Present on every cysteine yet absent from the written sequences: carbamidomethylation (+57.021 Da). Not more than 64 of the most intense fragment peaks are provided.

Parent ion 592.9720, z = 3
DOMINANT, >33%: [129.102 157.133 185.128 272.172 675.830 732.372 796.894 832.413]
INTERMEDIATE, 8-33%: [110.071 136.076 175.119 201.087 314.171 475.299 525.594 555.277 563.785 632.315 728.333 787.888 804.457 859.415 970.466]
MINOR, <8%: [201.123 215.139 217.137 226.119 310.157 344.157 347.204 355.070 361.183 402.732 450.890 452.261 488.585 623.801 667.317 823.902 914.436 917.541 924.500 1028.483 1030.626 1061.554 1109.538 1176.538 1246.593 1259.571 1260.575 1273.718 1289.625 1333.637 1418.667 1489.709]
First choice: LAEISHRLEGFYGER - 99%
PTMs: none; Chemical formula: C79H121N23O24; Monoisotopic mass: 1775.8955 Da; Error: -0.7 ppm; Intensity explained: 76%; Cleavages seen: 10 of 14; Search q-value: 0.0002; Protein match: Dedicator of cytokinesis protein 7 (DOCK7, Q96N67); Location: 1870-1884; Protein's organism: Homo sapiens
What each peak is:
- y13++, 796.894
- y14++, 832.413
- y11++, 675.830
- y12++, 732.372
- a2, 157.133
- b2, 185.128
- immonium Y, 136.076
- y1, 175.119
- y10++, 632.315
- immonium H, 110.071
- b3, 314.171
- y6, 728.333
- y13-H2O++, 787.888
- y9-NH3++, 555.277
- y8, 970.466
- int AE, 201.087
- y9++, 563.785
- y14-NH3++, 823.902
- y11-NH3++, 667.317
- int IS, 201.123
- y10-NH3++, 623.801
- y12+++, 488.585
- y3, 361.183
- y9-NH3, 1109.538
- y3-NH3, 344.157
- y11-NH3, 1333.637
- y10-NH3, 1246.593

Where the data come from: Derived from Homo sapiens. enzyme=trypsin. These are HCD spectra.